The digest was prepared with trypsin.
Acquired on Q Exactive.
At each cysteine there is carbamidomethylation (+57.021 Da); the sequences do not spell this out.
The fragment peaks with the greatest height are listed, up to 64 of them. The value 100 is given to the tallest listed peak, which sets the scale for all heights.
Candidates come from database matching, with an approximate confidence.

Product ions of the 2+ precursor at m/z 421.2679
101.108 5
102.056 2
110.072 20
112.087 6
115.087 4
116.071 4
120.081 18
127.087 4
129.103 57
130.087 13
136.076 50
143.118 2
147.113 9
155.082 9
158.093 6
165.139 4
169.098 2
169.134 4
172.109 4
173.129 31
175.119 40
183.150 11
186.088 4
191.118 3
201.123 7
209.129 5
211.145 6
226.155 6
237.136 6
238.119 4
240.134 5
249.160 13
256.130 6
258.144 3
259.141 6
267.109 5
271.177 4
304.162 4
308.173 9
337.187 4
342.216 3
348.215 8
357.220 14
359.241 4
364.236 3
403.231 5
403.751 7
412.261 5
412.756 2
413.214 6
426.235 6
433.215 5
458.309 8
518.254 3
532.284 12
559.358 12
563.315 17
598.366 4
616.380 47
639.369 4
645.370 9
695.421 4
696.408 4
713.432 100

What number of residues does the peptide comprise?
It contains 8 residues.

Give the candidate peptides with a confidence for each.
KPGTVALR
P(correct): 0.99
Other contenders: nothing close

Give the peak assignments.
101.108 a1, 112.087 imm. R-NH3, 127.087 internal PG-CO, 155.082 internal PG, 158.093 y1-NH3, 173.129 internal TV-CO, 175.119 y1, 201.123 internal TV, 209.129 b2-NH3, 226.155 b2, 238.119 internal PGT-H2O, 240.134 internal GTV-H2O, 256.130 internal PGT, 258.144 internal GTV, 271.177 y2-NH3, 342.216 y3-NH3, 348.215 y7-H2O++, 357.220 y7++, 359.241 y3, 412.261 prec-H2O++, 412.756 prec-NH3++, 426.235 internal PGTVA, 458.309 y4, 559.358 y5, 598.366 y6-H2O, 616.380 y6, 695.421 y7-H2O, 696.408 y7-NH3, 713.432 y7

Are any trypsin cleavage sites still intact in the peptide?
Zero missed sites.